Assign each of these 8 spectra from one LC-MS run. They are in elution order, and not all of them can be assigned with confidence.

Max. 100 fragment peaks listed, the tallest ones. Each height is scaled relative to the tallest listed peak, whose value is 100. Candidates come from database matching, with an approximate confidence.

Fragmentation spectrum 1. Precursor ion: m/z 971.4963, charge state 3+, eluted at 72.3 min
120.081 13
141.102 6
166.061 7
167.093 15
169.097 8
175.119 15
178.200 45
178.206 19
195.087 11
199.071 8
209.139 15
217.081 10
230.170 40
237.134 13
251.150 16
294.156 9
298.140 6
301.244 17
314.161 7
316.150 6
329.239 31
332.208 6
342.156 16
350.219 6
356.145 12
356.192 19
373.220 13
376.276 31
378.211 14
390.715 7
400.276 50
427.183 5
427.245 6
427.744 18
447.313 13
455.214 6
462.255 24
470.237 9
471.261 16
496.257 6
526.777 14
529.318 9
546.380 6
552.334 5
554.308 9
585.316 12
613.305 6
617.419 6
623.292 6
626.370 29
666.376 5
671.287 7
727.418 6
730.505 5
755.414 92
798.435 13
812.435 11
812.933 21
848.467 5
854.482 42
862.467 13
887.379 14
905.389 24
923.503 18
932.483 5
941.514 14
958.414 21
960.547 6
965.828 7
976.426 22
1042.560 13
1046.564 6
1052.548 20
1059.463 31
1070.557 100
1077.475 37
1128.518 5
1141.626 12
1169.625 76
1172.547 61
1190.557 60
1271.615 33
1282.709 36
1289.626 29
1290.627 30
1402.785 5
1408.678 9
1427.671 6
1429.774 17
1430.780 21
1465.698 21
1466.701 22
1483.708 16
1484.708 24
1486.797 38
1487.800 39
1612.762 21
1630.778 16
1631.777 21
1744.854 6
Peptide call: unknown

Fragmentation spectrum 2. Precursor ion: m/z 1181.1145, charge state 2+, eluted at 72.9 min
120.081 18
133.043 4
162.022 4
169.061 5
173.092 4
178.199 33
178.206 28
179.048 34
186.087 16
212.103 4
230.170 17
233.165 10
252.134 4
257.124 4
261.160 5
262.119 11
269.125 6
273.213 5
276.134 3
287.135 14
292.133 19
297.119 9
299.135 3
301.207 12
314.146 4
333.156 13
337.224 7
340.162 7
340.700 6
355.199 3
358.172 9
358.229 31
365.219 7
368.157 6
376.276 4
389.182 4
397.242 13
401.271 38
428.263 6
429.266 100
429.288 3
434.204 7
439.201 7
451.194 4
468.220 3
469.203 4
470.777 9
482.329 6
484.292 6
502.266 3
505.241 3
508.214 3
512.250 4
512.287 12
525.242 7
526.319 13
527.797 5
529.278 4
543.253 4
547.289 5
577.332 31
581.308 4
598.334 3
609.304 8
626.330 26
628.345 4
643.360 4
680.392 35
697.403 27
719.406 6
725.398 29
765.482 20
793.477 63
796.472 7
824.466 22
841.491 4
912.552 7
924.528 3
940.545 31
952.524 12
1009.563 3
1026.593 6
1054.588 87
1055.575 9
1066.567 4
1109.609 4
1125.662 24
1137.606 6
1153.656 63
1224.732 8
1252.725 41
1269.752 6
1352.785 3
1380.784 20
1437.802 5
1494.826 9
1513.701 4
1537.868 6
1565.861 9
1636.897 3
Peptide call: [+229.1629]-AGAPPGLFNVVQGGAATGQFLC[+57.0215] 99%
Source protein: 4-trimethylaminobutyraldehyde dehydrogenase (Aldh9a1, Q9JLJ2)
Organism: Mus musculus
Peak assignments:
ion	m/z
y1	179.05
y2	292.13
y3	439.20
b1	301.21
b2	358.23
b3	429.27
b4	526.32
b6	680.39
b7	793.48
b8	940.55
b9	1054.59
b10	1153.66
b11	1252.73
b12	1380.78
b13	1437.80
b14	1494.83
b15	1565.86
b16	1636.90
a1	273.21
a3	401.27
a7	765.48
a8	912.55
a9	1026.59
a10	1125.66
a11	1224.73
a12	1352.79
a15	1537.87
internal AT	173.09
internal QG	186.09
internal LF-CO	233.17
internal PPG	252.13
internal GGAA	257.12
internal LF	261.16
internal FN	262.12
internal TGQ-H2O	269.13
internal QF	276.13
internal TGQ	287.14
internal QGGA	314.15
internal GQF	333.16
internal ATGQ	358.17
internal PPGL	365.22
internal TGQF	434.20
internal PPGLF	512.29
internal PGLFN	529.28
internal PPGLFN	626.33
internal PGLFNV	628.35
imm F	120.08
imm C(cam)	133.04
tag ion	230.17

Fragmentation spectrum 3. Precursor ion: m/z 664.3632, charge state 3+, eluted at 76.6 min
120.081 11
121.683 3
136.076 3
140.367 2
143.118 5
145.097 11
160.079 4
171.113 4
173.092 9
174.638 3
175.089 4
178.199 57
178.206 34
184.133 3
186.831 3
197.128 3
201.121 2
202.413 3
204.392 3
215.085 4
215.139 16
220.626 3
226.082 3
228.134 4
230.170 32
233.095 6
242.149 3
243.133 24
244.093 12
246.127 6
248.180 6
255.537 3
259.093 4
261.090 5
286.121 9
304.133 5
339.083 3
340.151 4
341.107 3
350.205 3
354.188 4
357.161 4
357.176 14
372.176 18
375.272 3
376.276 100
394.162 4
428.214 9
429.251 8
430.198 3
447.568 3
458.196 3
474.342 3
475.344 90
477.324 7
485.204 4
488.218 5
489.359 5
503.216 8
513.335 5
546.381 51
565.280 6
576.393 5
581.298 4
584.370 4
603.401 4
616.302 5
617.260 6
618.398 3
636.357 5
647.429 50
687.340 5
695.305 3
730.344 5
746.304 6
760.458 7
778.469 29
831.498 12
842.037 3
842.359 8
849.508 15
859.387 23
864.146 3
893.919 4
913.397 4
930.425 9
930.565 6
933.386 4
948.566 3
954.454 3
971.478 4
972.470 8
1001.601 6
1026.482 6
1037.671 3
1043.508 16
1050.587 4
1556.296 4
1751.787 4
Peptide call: LEEMINELAVAMTAVK[+229.1629] 99%
Source protein: Transmembrane emp24 domain-containing protein 2 (Tmed2, Q9R0Q3)
Organism: Mus musculus
Peak assignments:
ion	m/z
y1	376.28
y2	475.34
y3	546.38
y4	647.43
y5	778.47
y6	849.51
y7	948.57
b2	243.13
b3	372.18
b4	503.22
b5	616.30
b6	730.34
b7	859.39
b8	972.47
b9	1043.51
y5-H2O	760.46
y6-H2O	831.50
y7-H2O	930.57
y8-H2O	1001.60
b4-H2O	485.20
b7-NH3	842.36
b8-H2O	954.45
b9-NH3	1026.48
a2	215.14
internal AV-CO	143.12
internal TA-CO	145.10
internal AV	171.11
internal TA	173.09
internal MT-H2O	215.09
internal NE-H2O	226.08
internal IN	228.13
internal MT	233.10
internal AVA	242.15
internal NE	244.09
internal EE	259.09
internal EM	261.09
internal AMT-H2O	286.12
internal AMT	304.13
internal INE	357.18
internal NELA	428.21
internal EMIN	488.22
tag ion	230.17

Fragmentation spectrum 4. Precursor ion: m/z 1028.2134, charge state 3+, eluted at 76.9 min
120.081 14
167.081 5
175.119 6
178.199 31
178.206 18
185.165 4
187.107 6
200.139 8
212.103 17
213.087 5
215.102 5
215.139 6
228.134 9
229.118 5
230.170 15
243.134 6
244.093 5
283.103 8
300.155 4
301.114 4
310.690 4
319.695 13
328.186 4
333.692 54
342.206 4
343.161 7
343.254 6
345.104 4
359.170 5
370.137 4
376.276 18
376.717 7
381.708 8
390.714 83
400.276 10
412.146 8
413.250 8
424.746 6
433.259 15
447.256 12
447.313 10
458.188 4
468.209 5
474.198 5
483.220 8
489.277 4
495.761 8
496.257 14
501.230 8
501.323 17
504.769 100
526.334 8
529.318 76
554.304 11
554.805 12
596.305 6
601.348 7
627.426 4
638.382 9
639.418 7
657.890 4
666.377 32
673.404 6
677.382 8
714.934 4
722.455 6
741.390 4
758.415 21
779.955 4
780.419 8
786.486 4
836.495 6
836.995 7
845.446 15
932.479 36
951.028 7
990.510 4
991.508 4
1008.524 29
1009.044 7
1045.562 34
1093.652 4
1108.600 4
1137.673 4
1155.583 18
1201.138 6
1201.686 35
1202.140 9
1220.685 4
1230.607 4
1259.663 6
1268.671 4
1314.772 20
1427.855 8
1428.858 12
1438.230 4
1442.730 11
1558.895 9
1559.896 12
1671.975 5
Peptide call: not identified

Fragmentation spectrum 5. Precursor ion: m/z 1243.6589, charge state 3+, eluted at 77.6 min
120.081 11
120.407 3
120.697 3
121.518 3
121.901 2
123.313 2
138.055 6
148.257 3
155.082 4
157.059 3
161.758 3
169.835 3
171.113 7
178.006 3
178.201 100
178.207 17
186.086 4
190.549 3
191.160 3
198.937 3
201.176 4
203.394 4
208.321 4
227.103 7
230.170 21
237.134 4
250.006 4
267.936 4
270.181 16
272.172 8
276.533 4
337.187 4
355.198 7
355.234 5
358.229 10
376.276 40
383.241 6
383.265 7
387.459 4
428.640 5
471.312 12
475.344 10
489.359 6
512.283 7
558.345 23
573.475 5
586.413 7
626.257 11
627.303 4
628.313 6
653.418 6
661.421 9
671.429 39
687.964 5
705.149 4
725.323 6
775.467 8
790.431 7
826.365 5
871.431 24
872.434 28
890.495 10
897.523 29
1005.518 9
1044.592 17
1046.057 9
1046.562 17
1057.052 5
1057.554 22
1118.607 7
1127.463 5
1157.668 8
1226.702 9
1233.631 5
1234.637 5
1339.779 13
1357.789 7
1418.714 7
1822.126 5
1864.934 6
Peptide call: [+229.1629]-QLSLPEFISLPVGTVENQQGQDIDDNWVK[+229.1629] via the M+1 peak 98%
Source protein: 45 kDa calcium-binding protein (Sdf4, Q61112)
Organism: Mus musculus
Peak assignments:
ion	m/z
y1	376.28
y2	475.34
y3	661.42
y4	775.47
y5	890.50
y6	1005.52
y7	1118.61
y8	1233.63
y10	1418.71
b1	358.23
b2	471.31
b3	558.35
b4	671.43
b6	897.52
b7	1044.59
b8	1157.67
b10	1357.79
b4-H2O	653.42
b9-H2O	1226.70
b10-H2O	1339.78
internal PVGT	355.20
imm F	120.08
tag ion	230.17
y8 isotope	1234.64

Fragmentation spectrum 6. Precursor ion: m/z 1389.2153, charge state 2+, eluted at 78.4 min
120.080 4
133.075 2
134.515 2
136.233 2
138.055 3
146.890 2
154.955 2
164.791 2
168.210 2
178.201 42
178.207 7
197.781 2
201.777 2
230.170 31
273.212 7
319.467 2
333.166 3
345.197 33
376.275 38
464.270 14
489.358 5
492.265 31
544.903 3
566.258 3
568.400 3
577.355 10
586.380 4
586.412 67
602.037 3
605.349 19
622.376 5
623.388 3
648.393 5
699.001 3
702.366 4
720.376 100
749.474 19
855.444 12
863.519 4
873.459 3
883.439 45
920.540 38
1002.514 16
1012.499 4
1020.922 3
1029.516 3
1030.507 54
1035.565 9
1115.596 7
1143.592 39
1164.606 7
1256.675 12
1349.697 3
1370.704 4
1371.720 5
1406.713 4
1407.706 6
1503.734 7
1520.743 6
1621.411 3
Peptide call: [+229.1629]-DFIDYFLINGGQEN[+0.9840]GNYPLK[+229.1629] via the M+1 peak 90%
Source protein: Cytochrome P450 2C50 (Cyp2c50, Q91X77)
Organism: Mus musculus
Peak assignments:
ion	m/z
y1	376.28
y2	489.36
y3	586.41
y4	749.47
y5	863.52
y6	920.54
y7	1035.57
y8	1164.61
y10	1349.70
y11	1406.71
y12	1520.74
b1	345.20
b2	492.27
b3	605.35
b4	720.38
b5	883.44
b6	1030.51
b7	1143.59
b8	1256.68
y3-H2O	568.40
y12-NH3	1503.73
b4-H2O	702.37
b6-H2O	1012.50
a2	464.27
a3	577.36
a5	855.44
a6	1002.51
a7	1115.60
imm F	120.08
tag ion	230.17
y11 isotope	1407.71

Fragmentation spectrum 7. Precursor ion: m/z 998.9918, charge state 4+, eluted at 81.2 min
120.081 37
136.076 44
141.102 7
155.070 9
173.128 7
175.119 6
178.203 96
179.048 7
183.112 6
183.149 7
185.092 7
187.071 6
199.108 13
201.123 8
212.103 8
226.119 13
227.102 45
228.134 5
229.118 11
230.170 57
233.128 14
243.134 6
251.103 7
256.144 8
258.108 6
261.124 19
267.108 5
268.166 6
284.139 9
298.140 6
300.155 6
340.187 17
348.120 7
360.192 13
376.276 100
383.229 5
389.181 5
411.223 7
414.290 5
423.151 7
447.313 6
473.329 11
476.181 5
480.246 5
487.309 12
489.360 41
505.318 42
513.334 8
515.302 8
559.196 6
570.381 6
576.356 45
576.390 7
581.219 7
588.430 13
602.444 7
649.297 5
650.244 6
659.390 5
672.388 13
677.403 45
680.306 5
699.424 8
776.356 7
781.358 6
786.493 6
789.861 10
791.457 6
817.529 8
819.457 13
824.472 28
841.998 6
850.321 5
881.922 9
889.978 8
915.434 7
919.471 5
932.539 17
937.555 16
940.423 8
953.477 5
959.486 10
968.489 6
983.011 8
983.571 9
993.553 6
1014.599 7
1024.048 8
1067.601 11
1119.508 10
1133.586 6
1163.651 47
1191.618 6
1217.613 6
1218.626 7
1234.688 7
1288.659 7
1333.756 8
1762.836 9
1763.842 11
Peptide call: DSYGASSPWC[+57.0215]DYQLRPNFTIAMVVAPELFTAEK[+229.1629] 90%
Source protein: Glycogen debranching enzyme (Agl, F8VPN4)
Organism: Mus musculus
Peak assignments:
ion	m/z
y1	376.28
y2	505.32
y3	576.36
y4	677.40
y5	824.47
y6	937.56
y8	1163.65
y9	1234.69
y10	1333.76
b4	423.15
b6	581.22
y2-H2O	487.31
y4-H2O	659.39
b3-H2O	348.12
b5-H2O	476.18
b7-H2O	650.24
internal VAP	268.17
internal APE	298.14
internal PEL	340.19
internal APEL	411.22
internal PWC[+57.0215]D	559.20
internal PWC[+57.0215]DYQ	850.32
imm F	120.08
imm Y	136.08
tag ion	230.17

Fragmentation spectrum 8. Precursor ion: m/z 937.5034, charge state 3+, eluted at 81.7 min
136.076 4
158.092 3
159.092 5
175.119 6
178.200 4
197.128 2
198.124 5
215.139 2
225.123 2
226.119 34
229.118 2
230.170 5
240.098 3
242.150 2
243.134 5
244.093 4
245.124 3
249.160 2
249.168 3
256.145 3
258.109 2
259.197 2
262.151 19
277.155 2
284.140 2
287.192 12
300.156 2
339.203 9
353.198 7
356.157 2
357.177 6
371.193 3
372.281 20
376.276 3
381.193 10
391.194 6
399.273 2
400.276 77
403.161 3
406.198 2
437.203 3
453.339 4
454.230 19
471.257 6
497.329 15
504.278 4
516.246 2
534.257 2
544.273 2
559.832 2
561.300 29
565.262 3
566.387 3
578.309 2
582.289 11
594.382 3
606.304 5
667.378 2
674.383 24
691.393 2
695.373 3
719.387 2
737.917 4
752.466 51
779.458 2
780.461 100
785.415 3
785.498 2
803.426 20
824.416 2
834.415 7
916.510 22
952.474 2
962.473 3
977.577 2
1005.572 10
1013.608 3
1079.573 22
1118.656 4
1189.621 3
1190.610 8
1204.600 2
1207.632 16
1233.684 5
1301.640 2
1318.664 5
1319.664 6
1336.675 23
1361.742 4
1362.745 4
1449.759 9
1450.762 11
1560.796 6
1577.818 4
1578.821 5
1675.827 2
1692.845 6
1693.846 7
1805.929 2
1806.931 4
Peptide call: [+229.1629]-GLPPWPQLN[+0.9840]QLEQYLEIGLESR 99%
Source protein: Carboxylesterase 3B (Ces3b, Q8VCU1)
Organism: Mus musculus
Peak assignments:
ion	m/z
y1	175.12
y2	262.15
y3	391.19
y4	504.28
y5	561.30
y6	674.38
y7	803.43
y8	916.51
y9	1079.57
y10	1207.63
y11	1336.68
y12	1449.76
y13	1577.82
y14	1692.85
y15	1805.93
b1	287.19
b2	400.28
b3	497.33
b4	594.38
b5	780.46
b7	1005.57
b8	1118.66
b9	1233.68
b10	1361.74
y1-NH3	158.09
y2-NH3	245.12
y5-NH3	544.27
y7-H2O	785.42
y10-H2O	1189.62
y10-NH3	1190.61
y11-H2O	1318.66
y13-NH3	1560.80
y14-NH3	1675.83
a1	259.20
a2	372.28
a4	566.39
a5	752.47
a7	977.58
internal PQ-CO	198.12
internal LE-CO	215.14
internal LE-H2O	225.12
internal PQ	226.12
internal LN[+0.9840]	229.12
internal EQ-H2O	240.10
internal QL	242.15
internal LE	243.13
internal N[+0.9840]Q	244.09
internal YL-CO	249.16
internal PW-CO	256.15
internal EQ	258.11
internal YL	277.16
internal PW	284.14
internal EIG	300.16
internal PQL	339.20
internal QLN[+0.9840]	357.18
internal QLE	371.19
internal PPW	381.19
internal YLE	406.20
internal PQLN[+0.9840]	454.23
internal LEQY	534.26
internal PQLN[+0.9840]Q	582.29
internal PPWPQ	606.30
internal PQLN[+0.9840]QL	695.37
internal PPWPQL	719.39
imm Y	136.08
imm W	159.09
tag ion	230.17
y11-H2O isotope	1319.66
b10 isotope	1362.75
y12 isotope	1450.76
y13 isotope	1578.82
y14 isotope	1693.85
y15 isotope	1806.93

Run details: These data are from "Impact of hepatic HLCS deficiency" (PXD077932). Taxon: Mus musculus. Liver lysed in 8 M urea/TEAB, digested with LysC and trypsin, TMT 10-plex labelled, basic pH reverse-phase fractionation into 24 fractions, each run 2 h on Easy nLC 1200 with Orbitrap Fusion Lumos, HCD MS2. Recorded for this sample: run type: fraction series; material: liver; genotype: Hlcs floxed; time: 24 h fasted; tmt mix: eGFP-injected control and iCre-injected Hlcs liver knockout; fraction: 9. For digestion, trypsin was used. The fragmentation method was HCD, and the measurements were made on Orbitrap Fusion Lumos.